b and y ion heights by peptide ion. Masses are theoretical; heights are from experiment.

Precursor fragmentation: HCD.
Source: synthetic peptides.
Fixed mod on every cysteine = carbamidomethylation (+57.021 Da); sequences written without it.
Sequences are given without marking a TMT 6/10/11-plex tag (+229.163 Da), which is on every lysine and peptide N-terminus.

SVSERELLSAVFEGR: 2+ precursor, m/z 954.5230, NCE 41
175.119[77] [y(1)]
232.140[100] [y(2)]
317.202[43] [b(1)]
361.183[9] [y(3)]
416.271[23] [b(2)]
503.303[14] [b(3)]
508.251[14] [y(4)]
572.332[10] [b(8)^2+]
615.848[21] [b(9)^2+]
632.345[16] [b(4)]
638.854[18] [y(11)^2+]
651.367[32] [b(10)^2+]
700.901[24] [b(11)^2+]
703.375[7] [y(12)^2+]
765.389[12] [y(7)]
774.435[12] [b(12)^2+]
788.446[8] [b(5)]
867.467[6] [b(14)^2+]
878.473[8] [y(8)]
917.489[6] [b(6)]
991.557[15] [y(9)]
1120.600[18] [y(10)]
1301.726[9] [b(10)]

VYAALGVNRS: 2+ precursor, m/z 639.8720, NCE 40
262.151[12] [y(2)]
329.239[100] [b(1)]
376.194[8] [y(3)]
475.262[3] [y(4)]
492.302[31] [b(2)]
532.284[13] [y(5)]
563.339[42] [b(3)]
587.351[6] [b(9)^2+]
634.376[61] [b(4)]
645.368[7] [y(6)]
716.405[10] [y(7)]
747.460[18] [b(5)]
787.442[15] [y(8)]
804.482[43] [b(6)]
903.550[6] [b(7)]
950.505[34] [y(9)]
1017.593[4] [b(8)]

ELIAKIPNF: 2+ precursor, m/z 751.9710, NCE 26
359.213[8] [b(1)]
377.182[16] [y(3)]
472.297[10] [b(2)]
490.266[3] [y(4)]
507.342[13] [b(5)^2+]
563.884[100] [b(6)^2+]
585.381[14] [b(3)]
612.410[2] [b(7)^2+]
656.418[7] [b(4)]
669.431[21] [b(8)^2+]
847.524[9] [y(5)]
918.561[18] [y(6)]
1013.676[10] [b(5)]
1031.645[9] [y(7)]
1126.760[24] [b(6)]
1144.729[10] [y(8)]

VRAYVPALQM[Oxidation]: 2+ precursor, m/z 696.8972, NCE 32
166.053[27] [y(1)]
294.112[19] [y(2)]
329.239[2] [b(1)]
407.196[9] [y(3)]
409.758[10] [b(5)^2+]
458.284[21] [b(6)^2+]
485.340[3] [b(2)]
493.803[61] [b(7)^2+]
550.345[72] [b(8)^2+]
556.377[2] [b(3)]
575.286[25] [y(5)]
614.374[100] [b(9)^2+]
674.354[2] [y(6)]
719.440[13] [b(4)]
818.509[69] [b(5)]
915.561[3] [b(6)]
986.598[73] [b(7)]
1064.556[1] [y(9)]
1099.682[81] [b(8)]
1227.741[19] [b(9)]

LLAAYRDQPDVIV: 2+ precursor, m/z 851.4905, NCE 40
231.170[8] [y(2)]
343.254[39] [b(1)]
456.338[22] [b(2)]
459.292[4] [b(6)^2+]
516.806[22] [b(7)^2+]
527.375[21] [b(3)]
542.318[1] [y(5)]
580.835[5] [b(8)^2+]
598.413[30] [b(4)]
629.361[3] [b(9)^2+]
686.875[100] [b(10)^2+]
736.409[10] [b(11)^2+]
761.476[11] [b(5)]
792.951[2] [b(12)^2+]
941.505[2] [y(8)]
1032.604[6] [b(7)]
1104.568[2] [y(9)]
1160.662[1] [b(8)]
1175.605[3] [y(10)]
1246.643[7] [y(11)]
1359.727[8] [y(12)]
1372.742[7] [b(10)]

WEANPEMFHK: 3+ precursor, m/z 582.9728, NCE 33
257.171[57] [y(2)^2+]
330.705[24] [y(3)^2+]
376.276[63] [y(1)]
396.225[19] [y(4)^2+]
416.250[5] [b(1)]
509.273[24] [y(6)^2+]
513.335[74] [y(2)]
545.292[14] [b(2)]
601.813[2] [y(8)^2+]
616.329[20] [b(3)]
660.403[42] [y(3)]
666.334[2] [y(9)^2+]
686.321[3] [b(9)^2+]
730.372[100] [b(4)]
791.444[27] [y(4)]
920.486[4] [y(5)]
956.468[33] [b(6)]
1017.539[5] [y(6)]
1087.508[14] [b(7)]
1234.576[9] [b(8)]

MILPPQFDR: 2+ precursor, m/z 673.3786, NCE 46
175.119[67] [y(1)]
290.146[4] [y(2)]
361.211[100] [b(1)]
437.214[6] [y(3)]
474.295[78] [b(2)]
565.273[2] [y(4)]
587.379[67] [b(3)]
662.326[12] [y(5)]
759.378[28] [y(6)]
872.462[7] [y(7)]
985.547[5] [y(8)]

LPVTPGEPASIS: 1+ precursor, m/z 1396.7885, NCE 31
343.254[67] [b(1)]
440.307[9] [b(2)]
474.256[28] [y(5)]
539.375[44] [b(3)]
603.298[1] [y(6)]
640.423[100] [b(4)]
757.373[54] [y(8)]
794.497[8] [b(6)]
858.420[16] [y(9)]
923.540[68] [b(7)]
1020.593[2] [b(8)]
1054.542[25] [y(11)]
1091.630[9] [b(9)]
1178.662[13] [b(10)]
1291.746[11] [b(11)]

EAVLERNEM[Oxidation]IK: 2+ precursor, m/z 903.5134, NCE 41
359.213[79] [b(1)]
376.276[100] [y(1)]
430.250[93] [b(2)]
464.277[10] [b(6)^2+]
489.360[29] [y(2)]
521.298[5] [b(7)^2+]
529.318[99] [b(3)]
585.819[20] [b(8)^2+]
642.402[60] [b(4)]
765.438[4] [y(4)]
771.445[57] [b(5)]
879.481[4] [y(5)]
927.546[22] [b(6)]
1041.589[16] [b(7)]
1170.632[41] [b(8)]

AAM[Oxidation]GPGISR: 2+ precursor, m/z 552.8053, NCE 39
175.119[100] [y(1)]
262.151[13] [y(2)]
301.207[66] [b(1)]
372.244[47] [b(2)]
375.235[2] [y(3)]
432.257[2] [y(4)]
519.280[19] [b(3)]
529.309[23] [y(5)]
576.301[31] [b(4)]
586.331[52] [y(6)]
730.376[32] [b(6)]
733.366[4] [y(7)]
804.403[9] [y(8)]
843.460[11] [b(7)]
930.492[8] [b(8)]

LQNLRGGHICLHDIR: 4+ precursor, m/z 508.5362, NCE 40
175.119[47] [y(1)]
270.648[11] [y(4)^2+]
288.203[100] [y(2)]
327.190[2] [y(5)^2+]
343.254[12] [b(1)]
369.219[5] [b(8)^3+]
403.230[14] [y(3)]
407.205[2] [y(6)^2+]
427.774[4] [b(5)^2+]
456.285[2] [b(6)^2+]
460.257[3] [b(10)^3+]
471.313[11] [b(2)]
484.796[24] [b(7)^2+]
540.289[15] [y(4)]
553.325[90] [b(8)^2+]
581.981[1] [b(13)^3+]
585.356[10] [b(3)]
609.867[13] [b(9)^2+]
653.373[14] [y(5)]
689.882[9] [b(10)^2+]
698.440[4] [b(4)]
746.424[3] [b(11)^2+]
813.404[15] [y(6)]
844.942[1] [y(14)^2+]
926.488[3] [y(7)]
968.584[7] [b(7)]
1105.643[4] [b(8)]

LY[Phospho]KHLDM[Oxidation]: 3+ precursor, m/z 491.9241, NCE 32
166.053[19] [y(1)]
281.080[26] [y(2)]
343.254[1] [b(1)]
394.164[4] [y(3)]
472.275[16] [b(3)^2+]
540.804[100] [b(4)^2+]
597.346[22] [b(5)^2+]
654.859[24] [b(6)^2+]